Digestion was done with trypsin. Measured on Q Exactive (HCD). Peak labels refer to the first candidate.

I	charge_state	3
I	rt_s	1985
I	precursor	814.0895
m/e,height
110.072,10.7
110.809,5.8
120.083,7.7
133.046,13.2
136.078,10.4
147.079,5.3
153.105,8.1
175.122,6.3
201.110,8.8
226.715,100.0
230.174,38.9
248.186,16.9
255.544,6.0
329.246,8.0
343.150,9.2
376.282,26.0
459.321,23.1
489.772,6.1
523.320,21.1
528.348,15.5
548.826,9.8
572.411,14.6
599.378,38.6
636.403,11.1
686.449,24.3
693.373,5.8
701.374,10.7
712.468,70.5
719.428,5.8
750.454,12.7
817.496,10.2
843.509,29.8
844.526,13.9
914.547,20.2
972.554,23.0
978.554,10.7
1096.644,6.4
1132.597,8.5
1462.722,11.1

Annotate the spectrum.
[(133.046, "imm. C(cam)"), (230.174, "whole tag"), (329.246, "b1"), (343.150, "internal NPM"), (376.282, "y1"), (459.321, "y2-CH4SO"), (489.772, "y6^2+"), (523.320, "y2"), (528.348, "b3"), (572.411, "y3-CH4SO"), (599.378, "b4"), (636.403, "y3"), (686.449, "y4-CH4SO"), (712.468, "b5"), (750.454, "y4"), (817.496, "y5-CH4SO"), (843.509, "b6"), (844.526, "b6 13C"), (914.547, "y6-CH4SO"), (972.554, "b7"), (978.554, "y6"), (1132.597, "b8"), (1462.722, "b11")]

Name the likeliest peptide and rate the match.
* (tmt)-VQAALMEC(cam)SENPMNIM(ox)K(tmt) (prob. 99%)

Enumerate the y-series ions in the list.
y1, y2, y3, y4 and y6.

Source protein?
Protein TIC 40, chloroplastic (TIC40, Q9FMD5), residues 408 to 424 (shared; other genes: 2).

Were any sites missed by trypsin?
It has none.

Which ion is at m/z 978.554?
The signal at m/z 978.554 is annotated y6: the last 6 residues (PMNIMK), charge 1+.